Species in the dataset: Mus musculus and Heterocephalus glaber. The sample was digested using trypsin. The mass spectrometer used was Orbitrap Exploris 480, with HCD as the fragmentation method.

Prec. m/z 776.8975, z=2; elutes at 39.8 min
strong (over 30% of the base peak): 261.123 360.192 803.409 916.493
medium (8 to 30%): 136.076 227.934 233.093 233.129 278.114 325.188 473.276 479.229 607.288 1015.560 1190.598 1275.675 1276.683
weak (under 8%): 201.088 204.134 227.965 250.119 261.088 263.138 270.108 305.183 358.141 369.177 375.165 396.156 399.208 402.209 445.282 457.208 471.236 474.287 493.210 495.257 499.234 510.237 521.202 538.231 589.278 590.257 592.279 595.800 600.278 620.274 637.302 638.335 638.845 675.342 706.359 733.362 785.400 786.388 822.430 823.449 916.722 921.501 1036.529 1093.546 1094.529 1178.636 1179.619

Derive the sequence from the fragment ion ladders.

For the precursor at m/z 776.8975 in charge state 2+, the neutral mass is 1551.780 Da.

y series, read from the C-terminus, starting from water plus a proton (19.018):
y2 204.134: +185.116 = a gap consistent with G + K
y3 305.183: +101.049 = T
y 479.229: +174.046 = tentatively S + S
y 607.288: +128.059 = Q
y 706.359: +99.071 = V
y 803.409: +97.050 = P
y 916.493: +113.084 = L/I
y 1015.560: +99.067 = V
y 1178.636: +163.076 = Y
y 1275.675: +97.039 = P
Step from the final y ion to the whole peptide (MH+): 277.11 = a gap consistent with N + Y

With a proton (1.007) as the starting point, the b ladder from the N-terminus reads:
b2 278.114: +277.107 = a gap consistent with N + Y
b3 375.165: +97.051 = P
b4 538.231: +163.066 = Y
b5 637.302: +99.071 = V

Partial sequence: [277.107 Da]PYVLPVQ[174.046 Da]T[185.116 Da]. L stands for leucine or isoleucine, which have the same mass.

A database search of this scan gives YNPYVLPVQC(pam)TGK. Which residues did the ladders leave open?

277.107: YN, 277.106 by calculation
174.046: C(pam), 174.046 by calculation
185.116: GK, 185.116 by calculation
The peptide's calculated mass is 1551.776 Da.

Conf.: 0.90
Fragment ions: 803.41 [y7], 916.49 [y8], 360.19 [internal PYV], 261.12 [internal PY], 136.08 [imm Y], 233.13 [internal PY-CO], 278.11 [b2], 1015.56 [y9], 479.23 [y4], 607.29 [y5], 1276.68 [y11 iso1], 1275.68 [y11], 325.19 [internal PVQ], 473.28 [internal PYVL], 375.17 [b3], 1178.64 [y10], 510.24 [a4], 590.26 [y5-NH3], 261.09 [b2-NH3], 620.27 [b5-NH3], 521.20 [b4-NH3], 499.23 [internal PVQC(pam)], 250.12 [a2], 706.36 [y6], 538.23 [b4], 358.14 [b3-NH3], 402.21 [y7^2], 786.39 [y7-NH3], 589.28 [y5-H2O], 600.28 [internal PVQC(pam)T], 785.40 [y7-H2O], 637.30 [b5], 305.18 [y3], 263.14 [internal YV], 204.13 [y2], 733.36 [b6-NH3]